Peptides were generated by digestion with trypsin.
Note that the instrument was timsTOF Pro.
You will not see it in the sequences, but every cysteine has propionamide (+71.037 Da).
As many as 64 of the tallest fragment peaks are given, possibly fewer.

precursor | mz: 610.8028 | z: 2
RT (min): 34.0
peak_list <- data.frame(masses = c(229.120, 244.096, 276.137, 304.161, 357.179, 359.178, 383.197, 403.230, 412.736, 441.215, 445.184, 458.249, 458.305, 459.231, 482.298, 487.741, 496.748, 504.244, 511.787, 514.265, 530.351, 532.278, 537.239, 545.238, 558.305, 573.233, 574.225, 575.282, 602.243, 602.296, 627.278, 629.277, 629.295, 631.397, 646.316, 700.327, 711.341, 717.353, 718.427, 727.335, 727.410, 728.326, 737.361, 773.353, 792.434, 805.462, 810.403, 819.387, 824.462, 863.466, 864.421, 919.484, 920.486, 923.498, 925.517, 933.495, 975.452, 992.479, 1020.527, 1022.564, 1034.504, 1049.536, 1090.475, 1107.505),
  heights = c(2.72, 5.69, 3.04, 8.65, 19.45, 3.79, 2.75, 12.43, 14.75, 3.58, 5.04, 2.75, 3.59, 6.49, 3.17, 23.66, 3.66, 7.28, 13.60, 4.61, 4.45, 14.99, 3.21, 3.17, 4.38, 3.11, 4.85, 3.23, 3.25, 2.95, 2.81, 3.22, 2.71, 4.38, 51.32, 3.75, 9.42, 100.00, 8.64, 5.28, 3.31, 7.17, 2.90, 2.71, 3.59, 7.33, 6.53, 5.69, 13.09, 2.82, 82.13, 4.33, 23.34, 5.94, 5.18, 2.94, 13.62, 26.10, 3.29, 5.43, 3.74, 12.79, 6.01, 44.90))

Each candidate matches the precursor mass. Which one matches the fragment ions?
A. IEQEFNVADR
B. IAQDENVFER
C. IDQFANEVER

Option C. Matched b and y ions stand at 1 for A, 2 for B and 14 for C.

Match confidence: 99%
Labelled peaks: 304.161 = y2, 403.230 = y3, 532.278 = y4, 646.316 = y5, 717.353 = y6, 359.178 = y6^2, 864.421 = y7, 992.479 = y8, 496.748 = y8^2, 1107.505 = y9, 229.120 = b2, 357.179 = b3, 504.244 = b4, 575.282 = b5, 514.265 = y4-H2O, 629.295 = y5-NH3, 700.327 = y6-NH3, 975.452 = y8-NH3, 487.741 = y8-H2O^2, 1090.475 = y9-NH3, 276.137 = QF internal